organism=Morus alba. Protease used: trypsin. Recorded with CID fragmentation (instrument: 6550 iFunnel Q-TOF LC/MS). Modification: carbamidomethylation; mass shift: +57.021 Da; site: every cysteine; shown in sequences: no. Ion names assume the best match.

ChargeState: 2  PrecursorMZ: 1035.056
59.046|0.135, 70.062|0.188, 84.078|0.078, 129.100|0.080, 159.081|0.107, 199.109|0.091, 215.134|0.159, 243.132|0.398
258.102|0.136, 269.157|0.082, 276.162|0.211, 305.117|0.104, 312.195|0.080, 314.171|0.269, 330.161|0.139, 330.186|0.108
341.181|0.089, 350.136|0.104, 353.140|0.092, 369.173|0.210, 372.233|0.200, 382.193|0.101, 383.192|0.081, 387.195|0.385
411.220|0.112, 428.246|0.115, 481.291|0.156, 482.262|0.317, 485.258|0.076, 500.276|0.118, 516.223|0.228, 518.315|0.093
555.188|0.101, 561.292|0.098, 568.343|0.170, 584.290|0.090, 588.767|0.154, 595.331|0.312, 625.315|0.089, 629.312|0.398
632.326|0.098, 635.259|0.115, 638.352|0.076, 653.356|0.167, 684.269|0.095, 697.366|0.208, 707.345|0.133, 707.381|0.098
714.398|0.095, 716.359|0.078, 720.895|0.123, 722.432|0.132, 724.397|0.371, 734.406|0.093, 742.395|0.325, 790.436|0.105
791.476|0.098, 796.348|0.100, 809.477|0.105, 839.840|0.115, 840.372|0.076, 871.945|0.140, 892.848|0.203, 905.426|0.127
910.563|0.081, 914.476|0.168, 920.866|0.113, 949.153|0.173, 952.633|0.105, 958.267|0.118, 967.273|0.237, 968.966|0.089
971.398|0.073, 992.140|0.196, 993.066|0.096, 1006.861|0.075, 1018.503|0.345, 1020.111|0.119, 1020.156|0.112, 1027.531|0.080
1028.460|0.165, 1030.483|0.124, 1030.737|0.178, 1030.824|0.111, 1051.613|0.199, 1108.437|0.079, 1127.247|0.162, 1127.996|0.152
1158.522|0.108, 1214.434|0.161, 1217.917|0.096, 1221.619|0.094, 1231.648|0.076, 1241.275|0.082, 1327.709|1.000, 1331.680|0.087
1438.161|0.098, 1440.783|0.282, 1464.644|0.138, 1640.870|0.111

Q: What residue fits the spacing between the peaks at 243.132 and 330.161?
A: The spacing comes out at 87.029. That corresponds to serine (S), residue mass 87.032.

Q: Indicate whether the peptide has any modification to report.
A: No, nothing to report.

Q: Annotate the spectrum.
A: 243.132 b2 | 314.171 AEL internal | 330.161 b3 | 411.220 b4-H2O | 482.262 b5-H2O | 500.276 b5 | 561.292 y5 | 629.312 b6 | 632.326 y6 | 714.398 a7 | 720.895 y14(2+) | 724.397 b7-H2O | 742.395 b7 | 905.426 y9 | 1018.503 y10 | 1051.613 b10 | 1327.709 y13 | 1440.783 y14 | 1640.870 y16

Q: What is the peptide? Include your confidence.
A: IESVAELPLVISDAAEGVEK, 99%

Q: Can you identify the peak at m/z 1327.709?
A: The peak at m/z 1327.709 is y13: the last 13 residues (PLVISDAAEGVEK), charge 1+.

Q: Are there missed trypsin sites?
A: Missed sites: 0.

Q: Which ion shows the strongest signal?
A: m/z 1327.709 is identified as y13, representing the last 13 residues (PLVISDAAEGVEK), charge 1+.